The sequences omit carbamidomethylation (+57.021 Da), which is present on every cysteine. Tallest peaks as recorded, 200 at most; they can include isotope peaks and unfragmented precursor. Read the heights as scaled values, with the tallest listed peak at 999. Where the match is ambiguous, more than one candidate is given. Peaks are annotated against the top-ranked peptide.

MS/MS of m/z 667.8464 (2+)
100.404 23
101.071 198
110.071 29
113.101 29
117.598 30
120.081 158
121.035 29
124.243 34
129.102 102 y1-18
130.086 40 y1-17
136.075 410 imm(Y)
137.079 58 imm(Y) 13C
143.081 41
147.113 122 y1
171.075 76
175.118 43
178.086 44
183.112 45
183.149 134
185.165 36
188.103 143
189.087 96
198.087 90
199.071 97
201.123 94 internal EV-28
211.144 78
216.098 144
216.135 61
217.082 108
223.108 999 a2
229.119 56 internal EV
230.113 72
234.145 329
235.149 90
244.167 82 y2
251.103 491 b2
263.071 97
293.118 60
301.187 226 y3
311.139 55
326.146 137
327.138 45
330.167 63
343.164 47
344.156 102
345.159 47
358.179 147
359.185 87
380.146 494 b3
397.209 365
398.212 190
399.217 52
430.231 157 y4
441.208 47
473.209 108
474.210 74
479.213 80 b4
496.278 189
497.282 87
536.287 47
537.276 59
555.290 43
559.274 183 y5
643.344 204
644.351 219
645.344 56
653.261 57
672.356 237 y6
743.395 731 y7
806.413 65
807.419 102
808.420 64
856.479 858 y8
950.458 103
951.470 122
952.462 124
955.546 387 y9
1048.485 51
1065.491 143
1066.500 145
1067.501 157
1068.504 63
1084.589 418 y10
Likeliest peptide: SYEVLAIEEGPK (99%)
Mods: none | Calculated mass: 1333.6765 Da | Species: Toxoplasma gondii | Observed mass: 1333.678 Da | Order not shown by the fragments: S1-Y2

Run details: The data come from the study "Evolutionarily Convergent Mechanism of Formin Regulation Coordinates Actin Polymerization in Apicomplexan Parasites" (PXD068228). The sample was taken from Toxoplasma gondii ME49. Proteins were cut into peptides with trypsin. Data acquired on Orbitrap Eclipse.